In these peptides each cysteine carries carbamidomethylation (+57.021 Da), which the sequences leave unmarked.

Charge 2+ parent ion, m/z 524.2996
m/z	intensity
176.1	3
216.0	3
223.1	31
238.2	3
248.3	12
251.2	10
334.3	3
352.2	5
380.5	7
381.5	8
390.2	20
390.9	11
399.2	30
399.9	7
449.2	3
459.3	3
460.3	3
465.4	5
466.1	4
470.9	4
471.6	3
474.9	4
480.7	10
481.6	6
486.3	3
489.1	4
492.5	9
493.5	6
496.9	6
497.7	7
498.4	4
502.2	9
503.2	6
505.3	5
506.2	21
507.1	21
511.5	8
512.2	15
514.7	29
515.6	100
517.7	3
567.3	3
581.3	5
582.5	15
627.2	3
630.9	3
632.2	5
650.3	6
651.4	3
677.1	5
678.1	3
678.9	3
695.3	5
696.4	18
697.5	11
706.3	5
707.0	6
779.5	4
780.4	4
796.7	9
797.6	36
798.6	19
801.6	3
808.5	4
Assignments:
515.6  precursor-18^2
797.6  y7
223.1  a2
399.2  y7^2
798.6  y7 iso1
696.4  y6
582.5  y5
248.3  y2
251.2  b2
650.3  b6-18
352.2  b3
779.5  y7-18
449.2  b4-17
567.3  b5
Peptide call: SYTNTTK[+4.0251]PK[+4.0251] (0.99)
Modified residues: a SILAC label on K7 and a SILAC label on K9
Calculated monoisotopic mass: 1046.5848 Da
Precursor error: -0.1 ppm
Explained intensity: 46%
Measured neutral mass: 1046.585 Da

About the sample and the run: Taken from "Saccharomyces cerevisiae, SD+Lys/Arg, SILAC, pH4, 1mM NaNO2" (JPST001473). The sample was sourced from Saccharomyces cerevisiae. Protein digestion was performed with trypsin. The instrument in this experiment was LTQ Orbitrap; ions were fragmented by CID. Fragment tolerance: 0.5 m/z.